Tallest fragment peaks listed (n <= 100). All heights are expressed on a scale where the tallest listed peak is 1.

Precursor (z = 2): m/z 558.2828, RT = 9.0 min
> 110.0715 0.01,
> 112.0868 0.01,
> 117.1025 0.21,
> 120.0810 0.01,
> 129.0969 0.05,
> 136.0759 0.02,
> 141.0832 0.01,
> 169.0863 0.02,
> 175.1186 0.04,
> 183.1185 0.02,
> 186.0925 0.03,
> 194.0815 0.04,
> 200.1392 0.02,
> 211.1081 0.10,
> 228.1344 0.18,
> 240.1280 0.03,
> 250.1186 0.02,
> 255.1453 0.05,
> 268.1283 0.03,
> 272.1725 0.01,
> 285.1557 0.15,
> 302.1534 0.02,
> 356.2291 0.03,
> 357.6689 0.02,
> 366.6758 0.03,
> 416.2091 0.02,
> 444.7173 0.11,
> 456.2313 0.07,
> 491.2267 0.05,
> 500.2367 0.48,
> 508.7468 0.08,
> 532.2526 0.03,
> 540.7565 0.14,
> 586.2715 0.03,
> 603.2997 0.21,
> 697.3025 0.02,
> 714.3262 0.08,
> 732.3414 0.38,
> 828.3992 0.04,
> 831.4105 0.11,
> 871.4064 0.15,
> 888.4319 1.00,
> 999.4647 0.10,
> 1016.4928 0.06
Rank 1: VQGVEFSH[Carbamidomethyl]R, probability 75%
Precursor neutral mass: 1114.551 Da
Fragment ions: 110.07 (H immonium), 112.09 (R-NH3 immonium), 120.08 (F immonium), 175.12 (y1+), 200.14 (a2+), 211.11 (b2-NH3+), 228.13 (b2+), 268.13 (b3-NH3+), 285.16 (b3+), 302.15 (y4++), 357.67 (y5-H2O++), 366.68 (y5++), 416.21 (y6++), 444.72 (y7++), 456.23 (y3+), 500.24 (y8-NH3++), 508.75 (y8++), 586.27 (y4-NH3+), 603.30 (y4+), 714.33 (y5-H2O+), 732.34 (y5+), 831.41 (y6+), 871.41 (y7-NH3+), 888.43 (y7+), 999.46 (y8-NH3+), 1016.49 (y8+)

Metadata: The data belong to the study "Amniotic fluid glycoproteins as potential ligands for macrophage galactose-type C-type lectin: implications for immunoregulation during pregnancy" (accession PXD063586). Sampled organism(s): Homo sapiens. Recorded for this sample: material: amniotic fluid. Proteins were cut into peptides with trypsin. Acquisition was done on Orbitrap Exploris 480.